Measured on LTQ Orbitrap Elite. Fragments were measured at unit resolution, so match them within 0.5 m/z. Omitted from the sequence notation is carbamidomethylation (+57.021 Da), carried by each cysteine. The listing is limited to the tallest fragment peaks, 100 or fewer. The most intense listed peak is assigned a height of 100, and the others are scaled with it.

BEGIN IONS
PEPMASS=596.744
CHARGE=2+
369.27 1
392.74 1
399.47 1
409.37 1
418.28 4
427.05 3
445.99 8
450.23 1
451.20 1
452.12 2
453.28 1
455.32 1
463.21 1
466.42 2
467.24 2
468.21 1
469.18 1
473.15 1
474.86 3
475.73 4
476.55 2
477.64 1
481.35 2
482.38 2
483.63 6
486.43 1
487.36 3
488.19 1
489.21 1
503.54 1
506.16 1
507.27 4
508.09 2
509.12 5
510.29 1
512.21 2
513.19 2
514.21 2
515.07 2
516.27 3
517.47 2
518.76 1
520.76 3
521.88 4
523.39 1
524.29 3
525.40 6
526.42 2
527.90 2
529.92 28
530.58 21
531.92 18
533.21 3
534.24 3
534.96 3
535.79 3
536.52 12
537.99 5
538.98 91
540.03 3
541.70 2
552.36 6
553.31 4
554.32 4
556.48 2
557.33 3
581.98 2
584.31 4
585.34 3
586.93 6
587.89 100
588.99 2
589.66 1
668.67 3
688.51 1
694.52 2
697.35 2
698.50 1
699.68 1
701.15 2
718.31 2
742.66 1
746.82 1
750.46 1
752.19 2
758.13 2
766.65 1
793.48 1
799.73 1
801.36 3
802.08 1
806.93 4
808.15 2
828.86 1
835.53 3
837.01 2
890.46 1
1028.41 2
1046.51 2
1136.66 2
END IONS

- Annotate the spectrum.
  427.05	y3
538.98	b3
587.89	precursor-H2O++
540.03	b3 13C

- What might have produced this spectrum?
  Y[Phospho]KS[Phospho]KVS[Phospho]LK
Confidence in the match: 0.90
Runners-up: -

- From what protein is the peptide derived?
  Bcl-2-associated transcription factor 1 (Bclaf1, Q8K019), residues 436 to 443.